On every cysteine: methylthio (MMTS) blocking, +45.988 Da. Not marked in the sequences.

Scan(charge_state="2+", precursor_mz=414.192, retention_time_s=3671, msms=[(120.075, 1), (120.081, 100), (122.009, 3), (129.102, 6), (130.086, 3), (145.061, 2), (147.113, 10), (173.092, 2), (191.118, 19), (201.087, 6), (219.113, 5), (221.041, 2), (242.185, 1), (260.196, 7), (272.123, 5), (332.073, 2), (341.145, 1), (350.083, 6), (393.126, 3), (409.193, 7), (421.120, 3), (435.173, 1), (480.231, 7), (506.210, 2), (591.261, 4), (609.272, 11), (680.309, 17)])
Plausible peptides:
* FAEACLK [firm]
Modifications: only the fixed ones
Theoretical neutral mass: 826.3717 Da
Bonds covered: 6 of 6
Protein: Malate dehydrogenase (AXG93_4905s1040, A0A176VHL4)
Species: Marchantia polymorpha
Precursor neutral mass: 826.369 Da
Specificity: one end was not made by the enzyme
Matched peaks:
ion	m/z
imm F	120.08
y1-H2O	129.10
y1-NH3	130.09
y1	147.11
internal AE-CO	173.09
a2	191.12
internal AE	201.09
b2	219.11
internal AC	221.04
y2-H2O	242.19
y2	260.20
internal AEA	272.12
internal EAC-H2O	332.07
internal EAC	350.08
y3	409.19
internal AEAC	421.12
y4	480.23
y5-H2O	591.26
y5	609.27
y6	680.31

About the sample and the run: Sample from Marchantia polymorpha. The digestion used trypsin. Instrument: Orbitrap Exploris 480; fragmentation: HCD.